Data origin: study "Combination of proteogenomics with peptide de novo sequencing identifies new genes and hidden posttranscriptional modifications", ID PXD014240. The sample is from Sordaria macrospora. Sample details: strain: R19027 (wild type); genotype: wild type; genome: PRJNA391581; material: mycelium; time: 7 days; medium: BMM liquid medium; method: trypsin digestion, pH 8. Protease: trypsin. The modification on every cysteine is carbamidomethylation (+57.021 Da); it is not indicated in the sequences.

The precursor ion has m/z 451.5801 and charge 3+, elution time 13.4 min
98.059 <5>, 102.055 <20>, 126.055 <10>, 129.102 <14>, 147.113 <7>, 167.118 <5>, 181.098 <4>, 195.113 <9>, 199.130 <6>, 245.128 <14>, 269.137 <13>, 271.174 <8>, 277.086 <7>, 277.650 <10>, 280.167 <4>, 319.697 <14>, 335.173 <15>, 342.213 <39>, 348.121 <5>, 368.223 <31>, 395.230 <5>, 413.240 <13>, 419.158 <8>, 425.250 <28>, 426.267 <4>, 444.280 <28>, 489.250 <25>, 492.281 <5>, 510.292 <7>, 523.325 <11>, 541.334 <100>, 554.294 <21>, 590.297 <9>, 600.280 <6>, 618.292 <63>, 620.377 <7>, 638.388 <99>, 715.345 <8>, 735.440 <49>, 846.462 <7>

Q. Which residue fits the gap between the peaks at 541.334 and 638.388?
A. The residue matching the gap of 97.054 is proline (P), residue mass 97.053.

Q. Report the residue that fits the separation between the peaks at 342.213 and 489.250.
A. The observed gap, 147.037, agrees with the residue mass of methionine (M) with oxidation, 147.035.

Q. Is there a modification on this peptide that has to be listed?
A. Yes, it has oxidation on M5.

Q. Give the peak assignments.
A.
541.334 y5
638.388 y6
618.292 b6
735.440 y7
342.213 b4
368.223 y7²⁺
425.250 b5-CH4SO
444.280 y4
489.250 b5
554.294 b6-CH4SO
102.055 imm E
245.128 b5²⁺
129.102 y1-H2O
319.697 y6²⁺
523.325 y5-H2O
590.297 a6
195.113 int(PP)
419.158 int(AAM(ox)E)
271.174 b3
715.345 b7
620.377 y6-H2O
147.113 y1
277.086 int(M(ox)E)
600.280 b6-H2O
167.118 int(PP-CO)
395.230 int(PPSL)
348.121 int(AM(ox)E)
492.281 int(PPPSL)
426.267 y4-H2O

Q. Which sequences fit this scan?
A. KAAAM(ox)EPPPPSLK
Probability correct: 99%